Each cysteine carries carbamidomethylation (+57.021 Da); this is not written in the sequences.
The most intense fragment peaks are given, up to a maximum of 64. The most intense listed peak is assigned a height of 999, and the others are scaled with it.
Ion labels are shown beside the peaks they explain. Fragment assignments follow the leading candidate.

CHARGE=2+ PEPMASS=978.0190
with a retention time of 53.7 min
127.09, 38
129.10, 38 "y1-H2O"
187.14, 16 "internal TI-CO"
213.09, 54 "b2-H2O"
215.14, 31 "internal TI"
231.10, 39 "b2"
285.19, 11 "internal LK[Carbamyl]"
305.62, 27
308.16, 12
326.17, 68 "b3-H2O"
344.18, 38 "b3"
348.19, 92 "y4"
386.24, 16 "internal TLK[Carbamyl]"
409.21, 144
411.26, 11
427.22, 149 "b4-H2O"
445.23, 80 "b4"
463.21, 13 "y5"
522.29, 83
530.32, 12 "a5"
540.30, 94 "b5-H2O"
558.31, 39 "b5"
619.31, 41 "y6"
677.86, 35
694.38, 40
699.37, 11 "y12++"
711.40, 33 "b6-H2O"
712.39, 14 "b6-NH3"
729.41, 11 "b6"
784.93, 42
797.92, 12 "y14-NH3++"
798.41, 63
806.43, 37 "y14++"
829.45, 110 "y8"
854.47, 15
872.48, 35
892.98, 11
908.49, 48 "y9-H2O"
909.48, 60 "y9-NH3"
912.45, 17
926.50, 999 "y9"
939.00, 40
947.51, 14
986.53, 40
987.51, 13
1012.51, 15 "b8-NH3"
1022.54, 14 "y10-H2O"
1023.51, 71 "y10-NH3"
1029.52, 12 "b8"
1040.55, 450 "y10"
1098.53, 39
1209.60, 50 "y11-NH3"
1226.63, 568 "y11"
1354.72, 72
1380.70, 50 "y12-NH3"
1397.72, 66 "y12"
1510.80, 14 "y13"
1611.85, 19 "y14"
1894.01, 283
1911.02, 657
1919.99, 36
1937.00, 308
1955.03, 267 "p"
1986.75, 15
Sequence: ETITLK[Carbamyl]WNPPLRDGGSK
Confidence: 0.90
Alternatives: none
Formula: C86H139N25O27
Theoretical neutral mass: 1954.0272 Da
Mass error: -1.9 ppm
Bond coverage: 11 of 16
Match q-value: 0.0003
Organism: Mus musculus
Measured neutral mass: 1954.023 Da
Order not fixed by the main ion series: E1-T2, P10-L11, G14-K17

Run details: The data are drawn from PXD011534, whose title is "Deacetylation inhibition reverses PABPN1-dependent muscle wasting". Sampled organism(s): Mus musculus. Digestion enzyme: trypsin. Analysis was carried out on Q Exactive.